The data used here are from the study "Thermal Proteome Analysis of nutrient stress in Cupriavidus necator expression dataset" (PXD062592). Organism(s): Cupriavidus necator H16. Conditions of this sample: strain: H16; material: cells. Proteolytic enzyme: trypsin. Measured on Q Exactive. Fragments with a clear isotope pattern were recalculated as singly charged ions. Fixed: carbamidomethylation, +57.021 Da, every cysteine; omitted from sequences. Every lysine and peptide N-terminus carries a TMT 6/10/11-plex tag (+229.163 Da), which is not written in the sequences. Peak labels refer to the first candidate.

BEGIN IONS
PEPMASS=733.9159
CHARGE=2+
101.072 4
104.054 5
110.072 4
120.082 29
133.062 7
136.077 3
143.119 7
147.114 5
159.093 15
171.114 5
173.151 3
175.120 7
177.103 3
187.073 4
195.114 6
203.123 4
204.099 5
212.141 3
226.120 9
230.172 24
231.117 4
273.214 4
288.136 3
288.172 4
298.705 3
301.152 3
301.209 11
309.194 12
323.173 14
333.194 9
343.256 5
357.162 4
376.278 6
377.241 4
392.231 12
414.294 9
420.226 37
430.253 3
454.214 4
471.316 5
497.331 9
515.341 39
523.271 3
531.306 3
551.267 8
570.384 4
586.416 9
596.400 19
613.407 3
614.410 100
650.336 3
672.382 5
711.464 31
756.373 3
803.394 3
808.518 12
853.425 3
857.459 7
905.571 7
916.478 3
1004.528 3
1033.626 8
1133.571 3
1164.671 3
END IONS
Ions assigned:
ion	m/z
imm(Q)	101.072
imm(M)	104.054
y1	133.062
int. VA-CO	143.119
int. VA	171.114
y2-NH3	187.073
int. PP	195.114
int. MV-CO	203.123
y2	204.099
int. PQ	226.120
tag ion	230.172
int. MV	231.117
a1	273.214
b1	301.209
int. PPQ	323.173
int. PQM	357.162
b2	414.294
int. PPPQ	420.226
int. PPQM	454.214
b3-H2O	497.331
b3	515.341
int. PPPQM	551.267
a4	586.416
b4-H2O	596.400
b4	614.410
int. PPPQMV	650.336
b5	711.464
y7	756.373
b6	808.518
y8	853.425
b7	905.571
b8	1033.626
b9	1164.671
Candidate peptides: {"AITVPPPQMVAN": 0.99}
Modifications: only the fixed ones
Share of listed intensity explained: 70%
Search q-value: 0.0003
From protein: ABC-type transporter, periplasmic component: NitT family (H16_A0359, Q0KER1)
Precursor neutral mass: 1465.817 Da